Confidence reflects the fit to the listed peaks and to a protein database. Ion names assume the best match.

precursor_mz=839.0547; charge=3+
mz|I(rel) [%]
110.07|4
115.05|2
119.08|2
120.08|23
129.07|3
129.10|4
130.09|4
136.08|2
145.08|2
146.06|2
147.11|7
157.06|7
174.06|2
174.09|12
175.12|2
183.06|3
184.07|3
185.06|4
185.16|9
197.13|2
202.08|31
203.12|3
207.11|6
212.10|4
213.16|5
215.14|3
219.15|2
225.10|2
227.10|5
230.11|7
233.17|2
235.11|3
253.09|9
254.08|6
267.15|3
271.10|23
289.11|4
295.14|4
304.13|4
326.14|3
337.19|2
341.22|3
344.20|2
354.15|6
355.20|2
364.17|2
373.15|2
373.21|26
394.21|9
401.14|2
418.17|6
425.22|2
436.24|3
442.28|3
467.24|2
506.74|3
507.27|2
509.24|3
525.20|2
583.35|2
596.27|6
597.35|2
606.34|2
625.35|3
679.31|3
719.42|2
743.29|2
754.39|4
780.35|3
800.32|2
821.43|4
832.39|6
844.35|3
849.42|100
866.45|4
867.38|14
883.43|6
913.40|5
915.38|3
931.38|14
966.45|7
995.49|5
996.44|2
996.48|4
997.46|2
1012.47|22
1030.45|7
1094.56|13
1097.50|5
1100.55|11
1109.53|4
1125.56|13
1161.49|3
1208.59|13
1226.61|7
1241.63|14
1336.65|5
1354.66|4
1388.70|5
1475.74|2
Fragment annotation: y1 +K = 147.11; y2 +W(kyn) = 337.19; y3 +G = 394.21; y4 +D = 509.24; y5 +S = 596.27; y7 +TM(ox) = 844.35; y8 +S = 931.38; y9 +V = 1030.45; y10 +M = 1161.49; b2 +VL = 213.16; b3 +Q = 341.22; b5 +FH = 625.35; b6 +E = 754.39; b7 +E = 883.43; b8 +E = 1012.47; b8^2 = 506.74; b9 +L = 1125.56; b10 +T = 1226.61; b11 +Q = 1354.66; y1-18 = 129.10; y1-17 = 130.09; y6-64 = 679.31; y7-64 = 780.35; y8-64 = 867.38; y9-64 = 966.45; b10-18 = 1208.59; b11-18 = 1336.65; a2 = 185.16; a5 = 597.35; internal-HEEE = 525.20; imm H = 110.07; imm F = 120.08
Potential peptides:
#1 VLQFHEEELTQMVSTM(ox)SDGW(kyn)K 0.90
Mods: oxidation on M16 and oxidation to kynurenine on W20; Molecular formula: C108H167N27O38S2; Mass error: +0.6 ppm; Intensity explained: 33%; Order not fixed by the main ion series: V1-L2, F4-H5, T15-M16

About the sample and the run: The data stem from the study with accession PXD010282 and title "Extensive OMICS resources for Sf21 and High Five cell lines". The study's record names Spodoptera frugiperda and Trichoplusia ni. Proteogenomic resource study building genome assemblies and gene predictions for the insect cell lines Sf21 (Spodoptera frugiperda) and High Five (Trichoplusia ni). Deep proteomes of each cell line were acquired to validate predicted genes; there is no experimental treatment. The sample: strain: Sf21; material: cells; extract: tryptic peptides, high pH reversed-phase prefractionated; method: MaxQuant Andromeda peak list, HCD FTMS. Enzyme: trypsin. The peak lists were processed by MaxQuant, which moves fragments of known charge to their 1+ m/z.